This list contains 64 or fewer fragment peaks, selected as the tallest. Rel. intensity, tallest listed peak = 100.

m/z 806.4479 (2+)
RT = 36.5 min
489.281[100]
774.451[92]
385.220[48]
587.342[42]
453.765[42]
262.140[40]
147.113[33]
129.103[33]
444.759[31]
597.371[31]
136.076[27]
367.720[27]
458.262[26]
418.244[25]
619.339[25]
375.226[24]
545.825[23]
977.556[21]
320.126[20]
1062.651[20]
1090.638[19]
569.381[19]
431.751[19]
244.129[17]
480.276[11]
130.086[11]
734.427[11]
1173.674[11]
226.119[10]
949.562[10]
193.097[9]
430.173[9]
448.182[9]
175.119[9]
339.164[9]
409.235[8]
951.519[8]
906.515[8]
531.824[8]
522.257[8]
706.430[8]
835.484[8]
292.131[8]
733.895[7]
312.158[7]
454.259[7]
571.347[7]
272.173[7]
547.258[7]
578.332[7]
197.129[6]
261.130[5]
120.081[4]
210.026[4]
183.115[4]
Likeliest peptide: RLDLVHTAALM[Oxidation]LDK
Posterior probability: 99%
Modifications: oxidation on M11 | Calculated monoisotopic mass: 1610.8814 Da | Mass error: -0.1 ppm | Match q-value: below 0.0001 | Precursor neutral mass: 1610.881 Da
What each peak is:
mz,ion
129.103,y1-H2O
130.086,y1-NH3
147.113,y1
244.129,y2-H2O
261.130,int LM[Oxidation]
262.140,y2
375.226,y3
385.220,b3
409.235,b7-H2O++
418.244,b7++
444.759,b8-H2O++
453.765,b8++
458.262,y4-CH4SO
480.276,b9-H2O++
489.281,b9++
522.257,y4
545.825,b10++
569.381,a5
571.347,y5-CH4SO
597.371,b5
619.339,b11++
734.427,b6
774.451,precursor-CH4SO++
835.484,b7
906.515,b8
949.562,a9
977.556,b9
1062.651,a10
1090.638,b10
1173.674,b11-CH4SO

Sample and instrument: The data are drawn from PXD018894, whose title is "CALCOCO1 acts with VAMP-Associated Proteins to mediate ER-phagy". Organism: Homo sapiens. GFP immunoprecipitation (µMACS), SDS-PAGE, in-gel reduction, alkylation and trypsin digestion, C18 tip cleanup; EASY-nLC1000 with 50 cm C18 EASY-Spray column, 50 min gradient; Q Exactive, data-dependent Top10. Conditions of this sample: strain: Flp-In T-REx HEK293; material: cell lysate; genotype: stable expression of EGFP-CALCOCO1; treatment: bait: EGFP-CALCOCO1; extract: GFP immunoprecipitate. The peptides come from proteins digested with trypsin. Precursors were fragmented using HCD; instrument: Q Exactive.